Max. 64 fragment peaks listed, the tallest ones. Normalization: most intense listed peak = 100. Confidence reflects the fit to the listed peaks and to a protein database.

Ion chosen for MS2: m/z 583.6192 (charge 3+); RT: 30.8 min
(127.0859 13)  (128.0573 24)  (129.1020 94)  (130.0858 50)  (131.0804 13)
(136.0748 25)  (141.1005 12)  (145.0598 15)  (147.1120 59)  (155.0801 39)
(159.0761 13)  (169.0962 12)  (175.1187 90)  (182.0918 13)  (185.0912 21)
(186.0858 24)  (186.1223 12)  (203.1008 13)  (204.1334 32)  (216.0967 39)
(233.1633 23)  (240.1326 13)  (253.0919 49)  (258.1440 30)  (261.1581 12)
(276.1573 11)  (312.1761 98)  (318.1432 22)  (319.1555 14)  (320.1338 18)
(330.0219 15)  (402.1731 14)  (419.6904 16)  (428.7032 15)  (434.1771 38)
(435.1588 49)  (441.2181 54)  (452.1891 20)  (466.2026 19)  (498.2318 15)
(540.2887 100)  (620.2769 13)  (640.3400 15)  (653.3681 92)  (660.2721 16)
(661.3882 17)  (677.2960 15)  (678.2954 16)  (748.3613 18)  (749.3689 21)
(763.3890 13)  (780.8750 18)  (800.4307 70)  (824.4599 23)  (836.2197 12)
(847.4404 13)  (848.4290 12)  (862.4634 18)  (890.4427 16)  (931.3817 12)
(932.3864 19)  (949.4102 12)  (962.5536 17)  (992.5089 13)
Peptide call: QAHDPAGSGQFLVEHR
Estimated confidence: 99%
Formula: C75H113N25O24
Theoretical neutral mass: 1747.8390 Da
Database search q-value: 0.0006
From protein: histidine kinase (NITMOv2_0173, A0A0K2G6N9)
Location: 488-503
Species: Nitrospira moscoviensis
Measured neutral mass: 1747.836 Da
Order taken from the database: Q1-D4, P5-A6, S8-Q10
Fragment annotation:
  141.1005 int. PA-28
  145.0598 int. GS
  169.0962 int. PA
  175.1187 y(1)
  182.0918 b(2)-18
  186.0858 int. GQ
  216.0967 int. AGS
  233.1633 int. FL-28
  253.0919 int. HD
  261.1581 int. FL
  312.1761 y(2)
  319.1555 b(3)-18
  320.1338 b(3)-17
  402.1731 b(9)-18(2+)
  434.1771 b(4)-18
  435.1588 b(4)-17
  441.2181 y(3)
  452.1891 b(4)
  466.2026 b(10)-18(2+)
  498.2318 int. PAGSGQ
  540.2887 y(4)
  620.2769 b(6)
  653.3681 y(5)
  660.2721 b(7)-17
  677.2960 b(7)
  800.4307 y(6)
  932.3864 b(10)-17
  949.4102 b(10)

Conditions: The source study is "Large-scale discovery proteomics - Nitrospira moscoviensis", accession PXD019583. Sample from Nitrospira moscoviensis. Sample details: run type: fraction series; strain: M-1; genome: NZ_CP011801.1; material: cells; medium: NOB mineral salts medium with nitrite; setting: membrane bioreactor, steady state; extract: soluble protein fraction, high pH reversed-phase fractionated; fraction: high pH fraction 3. The proteins underwent trypsin digestion. Which instrument? Q Exactive.